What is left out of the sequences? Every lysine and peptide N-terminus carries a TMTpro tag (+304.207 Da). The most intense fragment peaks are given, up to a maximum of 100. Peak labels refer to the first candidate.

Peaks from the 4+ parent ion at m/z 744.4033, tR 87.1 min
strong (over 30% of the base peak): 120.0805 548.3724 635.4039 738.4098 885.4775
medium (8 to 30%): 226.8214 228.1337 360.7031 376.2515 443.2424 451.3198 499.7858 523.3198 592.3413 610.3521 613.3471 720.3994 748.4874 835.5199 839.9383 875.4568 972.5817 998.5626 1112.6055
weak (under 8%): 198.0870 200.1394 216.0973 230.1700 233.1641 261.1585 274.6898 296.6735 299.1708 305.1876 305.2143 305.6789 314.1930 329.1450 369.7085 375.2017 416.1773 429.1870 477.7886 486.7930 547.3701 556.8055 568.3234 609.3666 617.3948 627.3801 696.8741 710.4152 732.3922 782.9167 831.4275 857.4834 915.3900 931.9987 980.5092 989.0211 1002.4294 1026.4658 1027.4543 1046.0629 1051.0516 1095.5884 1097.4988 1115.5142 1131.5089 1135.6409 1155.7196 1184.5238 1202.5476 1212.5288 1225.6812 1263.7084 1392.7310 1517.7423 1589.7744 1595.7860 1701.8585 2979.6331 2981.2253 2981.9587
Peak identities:
738.41	b4
548.37	y2
885.48	b5
120.08	Imm-F
635.40	y3
523.32	b2
835.52	y5
875.46	y13++
972.58	y6
376.25	b1
451.32	y1
610.35	b3
748.49	y4
839.94	y12++
998.56	b6
592.34	b3-H2O
228.13	internal LN
720.40	b4-H2O
1112.61	b7
989.02	y15++
710.42	a4
375.20	internal FLN
1135.64	y7
782.92	y11++
857.48	a5
486.79	y6++
732.39	y10++
831.43	y12-NH3++
216.10	internal SQ
696.87	y9++
233.16	internal FL-CO
200.14	internal LN-CO
932.00	y14++
305.21	tag ion
274.69	y2++
980.51	y15-NH3++
261.16	internal FL
477.79	y6-H2O++
299.17	internal NLA
329.15	internal AEQ
198.09	internal SQ-H2O
568.32	y7++
416.18	internal NTAE
617.39	y3-H2O
429.19	internal QYH
1263.71	y8
1225.68	b8
1392.73	y9
1095.59	b7-NH3
Suggested sequence: AFSQFLNLANTAEQYHSISPK
Confidence: 0.99
Modified residues: only the fixed ones; Chemical formula: C123[13C]14H210N30[15N]4O39; Calculated monoisotopic mass: 2973.5846 Da; Backbone bonds with an ion: 20 of 20; Residues whose order the peaks leave open: none

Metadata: The digesting enzyme was trypsin. Analysis was carried out on Orbitrap Fusion Lumos.